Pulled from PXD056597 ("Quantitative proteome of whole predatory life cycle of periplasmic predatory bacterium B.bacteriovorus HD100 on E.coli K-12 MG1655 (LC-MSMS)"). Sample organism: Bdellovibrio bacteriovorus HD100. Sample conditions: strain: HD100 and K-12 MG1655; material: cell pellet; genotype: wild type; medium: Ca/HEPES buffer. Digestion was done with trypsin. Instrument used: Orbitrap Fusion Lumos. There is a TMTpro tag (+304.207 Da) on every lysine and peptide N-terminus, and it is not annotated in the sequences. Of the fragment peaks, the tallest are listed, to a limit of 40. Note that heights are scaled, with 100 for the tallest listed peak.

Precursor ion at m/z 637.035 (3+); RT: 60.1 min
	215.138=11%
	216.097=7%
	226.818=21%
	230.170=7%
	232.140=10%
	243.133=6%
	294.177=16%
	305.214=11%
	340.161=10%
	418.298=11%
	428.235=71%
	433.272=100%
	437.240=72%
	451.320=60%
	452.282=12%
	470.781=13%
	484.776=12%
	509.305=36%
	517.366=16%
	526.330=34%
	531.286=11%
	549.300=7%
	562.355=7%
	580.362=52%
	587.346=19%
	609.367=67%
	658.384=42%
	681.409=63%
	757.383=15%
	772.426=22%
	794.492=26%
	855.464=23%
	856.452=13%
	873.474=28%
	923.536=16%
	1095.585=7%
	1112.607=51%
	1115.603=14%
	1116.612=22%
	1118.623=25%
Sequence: QPGANTLELTEK (secure)
Mods: only the fixed ones
Elemental formula: C71[13C]14H143N17[15N]4O27
Matched intensity: 50%
Cleavages seen: 10 of 11
Source protein: Cation efflux system protein, AcrB/AcrD/AcrF family protein (Bd2226, Q6ML00)
Taxon: Bdellovibrio bacteriovorus
Neutral mass: 1908.083 Da
Order taken from the database: P2-G3
Peak identities:
451.320	y1 +K
580.362	y2 +E
681.409	y3 +T
794.492	y4 +L
923.536	y5 +E
433.272	b1 +Q
587.346	b3 +PG
658.384	b4 +A
772.426	b5 +N
873.474	b6 +T
1115.603	b8 +LE
562.355	y2-H2O
855.464	b6-H2O
856.452	b6-NH3
215.138	internal TL
216.097	internal NT
243.133	internal LE
340.161	internal PGAN
305.214	cleaved tag